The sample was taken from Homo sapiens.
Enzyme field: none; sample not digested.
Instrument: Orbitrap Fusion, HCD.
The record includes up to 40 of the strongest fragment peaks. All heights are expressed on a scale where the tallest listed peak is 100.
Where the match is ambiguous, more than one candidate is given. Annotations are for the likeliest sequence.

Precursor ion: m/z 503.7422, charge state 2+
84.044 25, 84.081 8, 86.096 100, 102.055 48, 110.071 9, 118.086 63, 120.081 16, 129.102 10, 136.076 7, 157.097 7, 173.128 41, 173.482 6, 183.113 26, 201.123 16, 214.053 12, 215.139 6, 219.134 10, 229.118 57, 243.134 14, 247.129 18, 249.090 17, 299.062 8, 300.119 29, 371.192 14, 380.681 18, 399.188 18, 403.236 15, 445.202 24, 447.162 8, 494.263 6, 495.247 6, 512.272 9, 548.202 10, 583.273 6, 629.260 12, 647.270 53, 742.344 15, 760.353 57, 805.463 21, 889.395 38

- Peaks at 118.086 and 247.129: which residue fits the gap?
  The two peaks differ by 129.043; this matches glutamate (E), residue mass 129.043.

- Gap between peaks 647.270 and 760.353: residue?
  For a gap of 113.083, the match is leucine or isoleucine (L/I), with residue mass 113.084.

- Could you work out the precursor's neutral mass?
  The value is 1005.470 Da, the product of (m/z − 1.00728) and 2.

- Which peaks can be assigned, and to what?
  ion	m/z
y1 +V	118.09
y2 +E	247.13
b2 +TM[Oxidation]	249.09
b5 +PSD	548.20
b6 +V	647.27
b7 +L	760.35
b8 +E	889.40
y2-H2O	229.12
b6-CH4SO	583.27
b6-H2O	629.26
b7-H2O	742.34
internal-LE-CO	215.14
internal-LE	243.13
internal-PSD	300.12
internal-PSDV	399.19
internal-PSDVL	512.27
imm(E-H2O)	84.04
imm(L/I)	86.10
imm(E)	102.06

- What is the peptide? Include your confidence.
  TM[Oxidation]PSDVLEV
Assignment confidence: near certain
Other possibilities: none close

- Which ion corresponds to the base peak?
  The ion imm(L/I) gives the peak at m/z 86.096; it corresponds to the immonium ion of leucine or isoleucine.

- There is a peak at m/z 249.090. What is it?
  The peak at m/z 249.090 comes from b2, that is, the first 2 residues (TM), charge 1+.

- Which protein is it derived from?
  Eukaryotic initiation factor 4A-I (EIF4A1, P60842), residues 215 to 223.